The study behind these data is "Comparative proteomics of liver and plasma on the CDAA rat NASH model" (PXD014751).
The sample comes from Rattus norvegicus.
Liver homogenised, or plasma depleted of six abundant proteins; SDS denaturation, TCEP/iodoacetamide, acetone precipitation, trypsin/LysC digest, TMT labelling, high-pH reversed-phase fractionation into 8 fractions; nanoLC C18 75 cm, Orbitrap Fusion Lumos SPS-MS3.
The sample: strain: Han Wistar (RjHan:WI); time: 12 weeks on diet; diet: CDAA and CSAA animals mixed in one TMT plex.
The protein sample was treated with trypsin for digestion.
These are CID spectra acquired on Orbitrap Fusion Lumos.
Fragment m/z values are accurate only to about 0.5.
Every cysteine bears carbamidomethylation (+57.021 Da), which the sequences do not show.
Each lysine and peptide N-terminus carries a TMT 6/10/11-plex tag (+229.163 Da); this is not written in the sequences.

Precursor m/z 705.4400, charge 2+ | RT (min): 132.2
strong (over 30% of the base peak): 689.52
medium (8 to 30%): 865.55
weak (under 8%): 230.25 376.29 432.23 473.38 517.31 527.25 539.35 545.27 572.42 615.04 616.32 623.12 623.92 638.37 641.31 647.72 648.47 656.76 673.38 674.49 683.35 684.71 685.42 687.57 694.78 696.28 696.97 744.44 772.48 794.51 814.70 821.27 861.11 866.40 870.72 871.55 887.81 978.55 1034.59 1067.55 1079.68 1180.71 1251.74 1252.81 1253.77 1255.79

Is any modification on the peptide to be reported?
No modifications to list.

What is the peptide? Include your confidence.
TTIAGVVYK (99%)

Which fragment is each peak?
y1 376.29
y2 539.35
y3 638.37
y5 794.51
y6 865.55
y7 978.55
y8 1079.68
b2 432.23
b3 545.27
b4 616.32
b5 673.38
b6 772.48
b7 871.55
b8 1034.59
b5 M+1 674.49
y6 M+1 866.40

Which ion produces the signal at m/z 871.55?
The peak at m/z 871.55 comes from b7, that is, the first 7 residues (TTIAGVV), charge 1+.

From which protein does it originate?
Proteasome subunit beta type-7 (Psmb7, Q9JHW0), residues 44 to 52.